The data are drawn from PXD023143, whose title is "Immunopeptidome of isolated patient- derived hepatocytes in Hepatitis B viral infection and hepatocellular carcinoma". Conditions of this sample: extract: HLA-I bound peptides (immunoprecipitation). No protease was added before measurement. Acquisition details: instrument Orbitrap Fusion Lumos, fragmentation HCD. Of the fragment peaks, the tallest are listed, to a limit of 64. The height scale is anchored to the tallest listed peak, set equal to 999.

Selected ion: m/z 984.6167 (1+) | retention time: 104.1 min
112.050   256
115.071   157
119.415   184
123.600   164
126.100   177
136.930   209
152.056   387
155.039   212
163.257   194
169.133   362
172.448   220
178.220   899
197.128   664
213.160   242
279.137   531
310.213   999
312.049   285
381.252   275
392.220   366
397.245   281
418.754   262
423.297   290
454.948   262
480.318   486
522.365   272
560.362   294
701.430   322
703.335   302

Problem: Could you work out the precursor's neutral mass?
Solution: It comes to 983.609 Da, via (m/z − 1.00728) × 1.

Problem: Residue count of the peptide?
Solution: It contains 9 residues.

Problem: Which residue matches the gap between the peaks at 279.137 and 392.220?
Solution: It works out to 113.083, which fits leucine or isoleucine (L/I) (residue mass 113.084).

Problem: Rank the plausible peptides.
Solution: VLAPVILM[Oxidation]L
Match confidence: confident, 99%

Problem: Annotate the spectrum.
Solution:
m/z 310.213: internal PVI
m/z 279.137: y2+
m/z 480.318: b5+
m/z 392.220: y3+
m/z 701.430: y6+
m/z 423.297: internal PVIL
m/z 381.252: b4+
m/z 213.160: b2+

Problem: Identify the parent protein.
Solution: ATP-binding cassette sub-family C member 3 (ABCC3, O15438), residues 1082 to 1090.

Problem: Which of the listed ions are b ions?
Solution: b2, b4 and b5.